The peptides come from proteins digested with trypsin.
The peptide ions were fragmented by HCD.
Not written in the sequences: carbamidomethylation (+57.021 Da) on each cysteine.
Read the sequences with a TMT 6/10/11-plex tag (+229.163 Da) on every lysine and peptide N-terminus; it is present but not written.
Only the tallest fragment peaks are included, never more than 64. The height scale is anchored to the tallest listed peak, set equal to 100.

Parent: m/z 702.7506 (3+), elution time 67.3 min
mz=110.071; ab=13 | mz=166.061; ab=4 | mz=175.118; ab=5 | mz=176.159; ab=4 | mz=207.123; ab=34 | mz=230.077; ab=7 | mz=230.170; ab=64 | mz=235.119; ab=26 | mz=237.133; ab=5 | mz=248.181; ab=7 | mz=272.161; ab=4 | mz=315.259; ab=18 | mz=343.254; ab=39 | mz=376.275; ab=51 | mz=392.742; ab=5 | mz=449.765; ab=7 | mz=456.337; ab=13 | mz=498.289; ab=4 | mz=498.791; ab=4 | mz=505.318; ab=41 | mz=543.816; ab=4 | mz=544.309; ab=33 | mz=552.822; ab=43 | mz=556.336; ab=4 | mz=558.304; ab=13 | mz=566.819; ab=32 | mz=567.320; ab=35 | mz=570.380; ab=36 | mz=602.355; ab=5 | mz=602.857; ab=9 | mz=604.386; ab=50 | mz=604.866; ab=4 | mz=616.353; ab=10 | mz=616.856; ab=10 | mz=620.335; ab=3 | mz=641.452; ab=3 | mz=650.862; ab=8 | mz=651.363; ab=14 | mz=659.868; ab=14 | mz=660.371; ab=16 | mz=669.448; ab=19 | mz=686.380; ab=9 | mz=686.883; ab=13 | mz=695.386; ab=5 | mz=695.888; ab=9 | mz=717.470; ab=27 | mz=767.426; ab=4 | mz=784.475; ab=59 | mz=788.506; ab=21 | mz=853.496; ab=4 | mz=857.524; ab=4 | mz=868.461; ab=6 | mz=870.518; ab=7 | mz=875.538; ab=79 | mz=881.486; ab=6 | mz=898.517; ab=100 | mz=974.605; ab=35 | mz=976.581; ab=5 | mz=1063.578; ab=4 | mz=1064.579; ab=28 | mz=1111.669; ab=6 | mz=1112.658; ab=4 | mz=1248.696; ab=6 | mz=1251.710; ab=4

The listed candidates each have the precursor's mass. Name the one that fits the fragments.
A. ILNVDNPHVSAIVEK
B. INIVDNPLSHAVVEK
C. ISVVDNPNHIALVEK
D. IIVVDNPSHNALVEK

(A)
Compare the matched b and y ions: 20 for A, 11 for B, 8 for C and 10 for D.

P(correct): 0.99
Fragment assignments: 110.07: immonium H, 207.12: PH-CO internal, 230.08: DN internal, 230.17: intact tag, 235.12: PH internal, 237.13: HV internal, 272.16: SAI internal, 315.26: a1+, 343.25: b1+, 376.28: y1+, 456.34: b2+, 505.32: y2+, 556.34: y8++, 558.30: b8-NH3++, 566.82: b8++, 567.32: b8++ isotope, 570.38: b3+, 604.39: y3+, 604.87: y9++, 616.35: b9++, 616.86: b9++ isotope, 641.45: a4+, 650.86: b10-H2O++, 659.87: b10++, 660.37: b10++ isotope, 669.45: b4+, 686.38: b11-H2O++, 686.88: b11-H2O++ isotope, 695.39: b11++, 695.89: b11++ isotope, 717.47: y4+, 784.48: b5+, 788.51: y5+, 857.52: y6-H2O+, 870.52: a6+, 875.54: y6+, 881.49: b6-NH3+, 898.52: b6+, 974.61: y7+, 1111.67: y8+